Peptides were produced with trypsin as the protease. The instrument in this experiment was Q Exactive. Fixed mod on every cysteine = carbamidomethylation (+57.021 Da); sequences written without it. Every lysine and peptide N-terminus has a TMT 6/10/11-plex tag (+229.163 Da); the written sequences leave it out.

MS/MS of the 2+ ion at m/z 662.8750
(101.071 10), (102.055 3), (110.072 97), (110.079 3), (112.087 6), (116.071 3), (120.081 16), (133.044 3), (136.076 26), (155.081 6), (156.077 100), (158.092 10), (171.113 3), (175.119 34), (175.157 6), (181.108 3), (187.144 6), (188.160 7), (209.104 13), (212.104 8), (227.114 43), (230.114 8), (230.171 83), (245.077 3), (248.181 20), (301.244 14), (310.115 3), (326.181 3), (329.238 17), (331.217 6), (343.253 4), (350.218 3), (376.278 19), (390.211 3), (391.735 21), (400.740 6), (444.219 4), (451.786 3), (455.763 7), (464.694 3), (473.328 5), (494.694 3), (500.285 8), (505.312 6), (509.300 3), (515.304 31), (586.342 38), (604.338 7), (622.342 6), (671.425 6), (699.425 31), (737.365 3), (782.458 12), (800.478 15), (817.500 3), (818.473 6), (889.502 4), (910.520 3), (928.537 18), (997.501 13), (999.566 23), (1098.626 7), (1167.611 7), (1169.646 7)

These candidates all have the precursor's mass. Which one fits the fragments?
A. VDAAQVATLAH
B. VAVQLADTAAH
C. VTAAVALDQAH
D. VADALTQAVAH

(D)

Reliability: near certain
Matched peaks:
101.07 Imm-Q
110.07 Imm-H
156.08 y1
171.11 AV internal
209.10 y2-H2O
212.10 TQ-H2O internal
227.11 y2
230.11 TQ internal
230.17 cleaved tag
301.24 a1
326.18 y3
329.24 b1
515.30 b3
586.34 b4
699.43 b5
782.46 b6-H2O
800.48 b6
910.52 b7-H2O
928.54 b7
999.57 b8
1098.63 b9